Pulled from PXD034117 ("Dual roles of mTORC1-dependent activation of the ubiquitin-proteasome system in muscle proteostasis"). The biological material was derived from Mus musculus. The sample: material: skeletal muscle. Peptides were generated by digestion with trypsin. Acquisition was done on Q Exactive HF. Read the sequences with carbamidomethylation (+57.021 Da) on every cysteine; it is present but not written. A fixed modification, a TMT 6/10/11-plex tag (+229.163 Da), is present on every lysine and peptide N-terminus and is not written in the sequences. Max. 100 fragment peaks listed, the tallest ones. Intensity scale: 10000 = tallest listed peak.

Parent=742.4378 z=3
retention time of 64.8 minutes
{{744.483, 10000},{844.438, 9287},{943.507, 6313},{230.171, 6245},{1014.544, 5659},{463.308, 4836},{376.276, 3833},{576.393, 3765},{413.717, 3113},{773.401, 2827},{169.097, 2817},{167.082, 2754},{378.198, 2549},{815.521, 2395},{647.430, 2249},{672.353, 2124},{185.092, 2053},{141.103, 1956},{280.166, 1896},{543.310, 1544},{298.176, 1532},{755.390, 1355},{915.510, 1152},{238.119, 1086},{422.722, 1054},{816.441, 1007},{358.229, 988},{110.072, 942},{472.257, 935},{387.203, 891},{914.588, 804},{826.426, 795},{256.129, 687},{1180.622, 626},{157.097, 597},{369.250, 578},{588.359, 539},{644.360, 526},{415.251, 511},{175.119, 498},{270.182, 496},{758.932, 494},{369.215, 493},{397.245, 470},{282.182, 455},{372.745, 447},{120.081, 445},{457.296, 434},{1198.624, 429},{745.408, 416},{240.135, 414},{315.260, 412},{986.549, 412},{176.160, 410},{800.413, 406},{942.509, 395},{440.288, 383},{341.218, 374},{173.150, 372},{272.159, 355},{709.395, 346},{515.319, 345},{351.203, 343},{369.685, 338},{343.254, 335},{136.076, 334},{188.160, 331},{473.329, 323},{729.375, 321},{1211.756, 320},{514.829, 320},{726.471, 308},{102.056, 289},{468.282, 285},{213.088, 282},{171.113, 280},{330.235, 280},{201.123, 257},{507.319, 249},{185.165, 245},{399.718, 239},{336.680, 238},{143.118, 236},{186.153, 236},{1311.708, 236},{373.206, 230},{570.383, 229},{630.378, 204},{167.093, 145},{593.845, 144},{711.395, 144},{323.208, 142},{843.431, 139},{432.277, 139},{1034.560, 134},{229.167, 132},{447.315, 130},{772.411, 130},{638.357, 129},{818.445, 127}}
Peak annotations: 744.483 y5, 844.438 b6, 943.507 b7, 230.171 whole tag, 1014.544 b8, 463.308 y2, 376.276 y1, 576.393 y3, 773.401 b5, 169.097 AP internal, 167.082 PS-H2O internal, 815.521 y6, 647.430 y4, 672.353 b4, 185.092 PS internal, 141.103 AP-CO internal, 280.166 PSL-H2O internal, 543.310 b3, 298.176 PSL internal, 755.390 b5-H2O, 915.510 a7, 238.119 APS-H2O internal, 816.441 a6, 358.229 b1, 914.588 y7, 826.426 b6-H2O, 256.129 APS internal, 1180.622 b10-H2O, 157.097 PS-CO internal, 644.360 a4, 415.251 b2, 369.215 APSL internal, 397.245 PSLV internal, 282.182 PAL internal, 372.745 y5++, 1198.624 b10, 745.408 a5, 240.135 APA internal, 986.549 a8, 272.159 TAV internal, 515.319 a3, 1211.756 y10, 726.471 y5-H2O, 102.056 immonium E, 468.282 PSLVA internal, 171.113 AV internal, 330.235 a1, 201.123 SL internal, 143.118 AV-CO internal, 1311.708 b11
Shortlist:
1. QGQETAVAPSLVAPALSK (0.99)
Modifications: only the fixed ones; Theoretical neutral mass: 2224.2833 Da; Mass error: +3.7 ppm; Cleavages seen: 16 of 17; Source protein: Microtubule-associated protein RP/EB family member 1 (Mapre1, Q61166); Location: 131-148; Residues the ladder does not order: P9-S10